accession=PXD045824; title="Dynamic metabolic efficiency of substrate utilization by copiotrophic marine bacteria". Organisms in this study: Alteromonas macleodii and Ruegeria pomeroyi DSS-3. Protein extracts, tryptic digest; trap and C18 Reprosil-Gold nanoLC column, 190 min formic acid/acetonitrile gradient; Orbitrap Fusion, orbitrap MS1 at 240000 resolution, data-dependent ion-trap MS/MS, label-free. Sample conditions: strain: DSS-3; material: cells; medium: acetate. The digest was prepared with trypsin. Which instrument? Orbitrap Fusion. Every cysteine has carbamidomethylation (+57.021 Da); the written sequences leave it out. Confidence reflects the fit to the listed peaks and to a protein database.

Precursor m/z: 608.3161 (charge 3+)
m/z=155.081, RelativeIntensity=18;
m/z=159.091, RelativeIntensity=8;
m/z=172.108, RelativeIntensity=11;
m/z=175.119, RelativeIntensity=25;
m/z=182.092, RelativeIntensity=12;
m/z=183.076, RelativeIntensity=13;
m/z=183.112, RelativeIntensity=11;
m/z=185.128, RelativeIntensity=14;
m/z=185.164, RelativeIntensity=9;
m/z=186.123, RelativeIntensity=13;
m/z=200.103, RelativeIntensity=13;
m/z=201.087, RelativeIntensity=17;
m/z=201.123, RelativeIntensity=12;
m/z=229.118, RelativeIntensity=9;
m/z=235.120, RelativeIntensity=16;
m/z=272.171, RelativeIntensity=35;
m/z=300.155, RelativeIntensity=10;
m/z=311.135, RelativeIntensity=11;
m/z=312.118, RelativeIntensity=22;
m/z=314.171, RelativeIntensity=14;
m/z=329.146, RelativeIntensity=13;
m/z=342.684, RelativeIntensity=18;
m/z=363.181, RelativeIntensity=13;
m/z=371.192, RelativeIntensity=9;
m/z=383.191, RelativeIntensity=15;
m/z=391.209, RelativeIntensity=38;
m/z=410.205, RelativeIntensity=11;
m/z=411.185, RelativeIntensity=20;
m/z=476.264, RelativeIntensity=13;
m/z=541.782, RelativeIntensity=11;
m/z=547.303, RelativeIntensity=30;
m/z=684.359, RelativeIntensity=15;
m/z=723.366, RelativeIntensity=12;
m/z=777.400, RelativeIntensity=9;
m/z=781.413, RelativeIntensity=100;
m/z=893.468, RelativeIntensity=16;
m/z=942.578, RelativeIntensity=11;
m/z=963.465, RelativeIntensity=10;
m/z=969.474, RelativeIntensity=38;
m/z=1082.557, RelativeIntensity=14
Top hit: QAEVLAELGMPHAIGMR [confident]
Elemental formula: C78H131N23O23S2 | Monoisotopic mass: 1821.9230 Da | Error: +1.9 ppm | Matched intensity: 80% | Bond coverage: 10 of 16 | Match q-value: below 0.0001 | Protein match: Peptidyl-dipeptidase, putative (SPO0414, Q5LWC8) | Position in protein: 565-581 | Taxon: Ruegeria pomeroyi | Observed mass: 1821.926 Da | Stretches of unproven order: Q1-A2, V4-E7, G9-M10, G15-M16
Interpreted peaks: {"172.108": "a2", "175.119": "y1", "182.092": "y3++", "183.076": "b2-NH3", "185.128": "internal LA", "200.103": "b2", "201.087": "internal AE", "201.123": "internal EV-CO", "229.118": "internal EV", "235.120": "internal PH", "300.155": "internal AEV", "311.135": "b3-H2O", "312.118": "b3-NH3", "314.171": "internal LAE", "329.146": "b3", "342.684": "y6++", "363.181": "y3", "371.192": "internal AELG", "391.209": "y7++", "410.205": "b4-H2O", "411.185": "b4-NH3", "476.264": "y4", "541.782": "y10++", "547.303": "y5", "684.359": "y6", "723.366": "b7-H2O", "781.413": "y7", "893.468": "b9-H2O", "969.474": "y9", "1082.557": "y10"}